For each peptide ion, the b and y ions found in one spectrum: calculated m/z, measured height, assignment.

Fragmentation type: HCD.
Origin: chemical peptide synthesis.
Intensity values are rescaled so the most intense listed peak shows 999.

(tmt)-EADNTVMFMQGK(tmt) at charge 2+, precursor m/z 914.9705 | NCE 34
359.213[529] b1
376.276[250] y1
430.250[230] b2
433.297[639] y2
545.277[999] b3
561.356[390] y3
659.320[230] b4
692.396[420] y4
760.367[400] b5
839.465[410] y5
859.436[490] b6
970.505[490] y6
990.476[390] b7
1069.574[180] y7
1137.545[260] b8
1170.621[100] y8
1268.585[140] b9
1284.664[300] y9
1396.644[70] b10
1399.691[70] y10
1453.665[30] b11
1470.728[110] y11

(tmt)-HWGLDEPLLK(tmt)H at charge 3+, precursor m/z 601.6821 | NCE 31
156.077[999] y1
257.171[40] y2++
277.158[10] b2++
305.669[60] b3++
313.713[110] y3++
362.211[30] b4++
367.229[120] b1
370.255[20] y4++
418.781[370] y5++
419.724[280] b5++
483.303[80] y6++
484.245[200] b6++
513.335[250] y2
532.772[220] b7++
540.816[10] y7++
553.308[50] b2
589.314[70] b8++
610.330[40] b3
625.869[20] y9++
626.419[150] y3
718.909[20] y10++
723.414[50] b4
739.503[50] y4
824.485[280] b10++
836.556[120] y5
838.441[220] b5
967.484[170] b6
1177.620[30] b8

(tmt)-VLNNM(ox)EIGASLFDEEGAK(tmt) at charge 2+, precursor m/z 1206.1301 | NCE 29
329.239[666] b1
376.276[666] y1
442.323[500] b2
504.334[833] y3
556.366[333] b3
633.377[333] y4
670.409[333] b4
762.419[999] y5
877.446[333] y6
946.487[333] b6
1024.515[333] y7
1059.571[500] b7
1137.599[166] y8
1187.629[166] b9
1224.631[500] y9
1295.668[166] y10
1352.690[999] y11
1465.774[333] y12
1649.841[166] b13